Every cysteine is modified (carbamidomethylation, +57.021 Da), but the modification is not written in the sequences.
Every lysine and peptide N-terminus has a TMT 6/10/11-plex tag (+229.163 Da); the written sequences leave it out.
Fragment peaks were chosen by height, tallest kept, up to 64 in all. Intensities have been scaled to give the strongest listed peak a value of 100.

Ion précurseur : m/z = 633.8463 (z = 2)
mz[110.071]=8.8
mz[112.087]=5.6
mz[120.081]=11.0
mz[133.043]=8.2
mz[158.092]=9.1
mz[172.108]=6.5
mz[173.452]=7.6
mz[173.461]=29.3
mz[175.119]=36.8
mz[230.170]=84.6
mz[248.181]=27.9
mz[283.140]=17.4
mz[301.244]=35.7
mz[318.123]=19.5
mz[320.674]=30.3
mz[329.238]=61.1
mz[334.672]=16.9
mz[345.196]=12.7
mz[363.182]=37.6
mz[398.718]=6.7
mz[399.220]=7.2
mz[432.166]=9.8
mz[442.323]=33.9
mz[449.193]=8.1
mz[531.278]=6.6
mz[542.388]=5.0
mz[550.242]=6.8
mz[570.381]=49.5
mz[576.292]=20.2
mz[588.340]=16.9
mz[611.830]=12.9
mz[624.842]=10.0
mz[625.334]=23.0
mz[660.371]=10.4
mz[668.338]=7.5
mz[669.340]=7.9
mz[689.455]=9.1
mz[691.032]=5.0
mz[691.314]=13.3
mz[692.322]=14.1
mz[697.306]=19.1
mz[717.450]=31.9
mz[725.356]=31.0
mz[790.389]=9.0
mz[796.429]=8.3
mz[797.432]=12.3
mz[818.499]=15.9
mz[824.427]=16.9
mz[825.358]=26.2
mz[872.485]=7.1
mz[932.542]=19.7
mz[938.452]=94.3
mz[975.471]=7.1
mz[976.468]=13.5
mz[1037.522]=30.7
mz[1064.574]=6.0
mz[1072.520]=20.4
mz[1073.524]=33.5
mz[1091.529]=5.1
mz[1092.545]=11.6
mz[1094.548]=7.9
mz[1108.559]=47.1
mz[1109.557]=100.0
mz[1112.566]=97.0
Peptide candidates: {"VLQFTNCR": "99%"}
Elemental formula: C52[13C]4H92N15[15N]O15S | Calculated monoisotopic mass: 1265.6753 Da | Mass error: +2.1 ppm | Explained intensity: 43% | Cleavages seen: 7 of 7 | Source protein: N-acetylglucosamine-6-phosphate deacetylase (AMDHD2, Q9Y303) | Residues: 12-19 | Protein's organism: Homo sapiens
Peak assignments: 175.12 -> y1 | 449.19 -> y3 | 550.24 -> y4 | 697.31 -> y5 | 938.45 -> y7 | 329.24 -> b1 | 442.32 -> b2 | 570.38 -> b3 | 717.45 -> b4 | 818.50 -> b5 | 932.54 -> b6 | 158.09 -> y1-NH3 | 318.12 -> y2-NH3 | 432.17 -> y3-NH3 | 301.24 -> a1 | 542.39 -> a3 | 689.46 -> a4 | 624.84 -> parent-H2O^2 | 625.33 -> parent-NH3^2 | 112.09 -> R-NH3 immonium | 120.08 -> F immonium | 133.04 -> C(cam) immonium | 230.17 -> whole tag

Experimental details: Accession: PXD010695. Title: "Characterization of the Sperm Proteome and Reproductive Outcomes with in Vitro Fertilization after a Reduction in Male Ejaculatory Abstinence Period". The sample is from Homo sapiens. Experimental condition: material: sperm from semen; clinical group: normal. The enzyme used for digestion was trypsin. Instrument and fragmentation method: Orbitrap Fusion, HCD.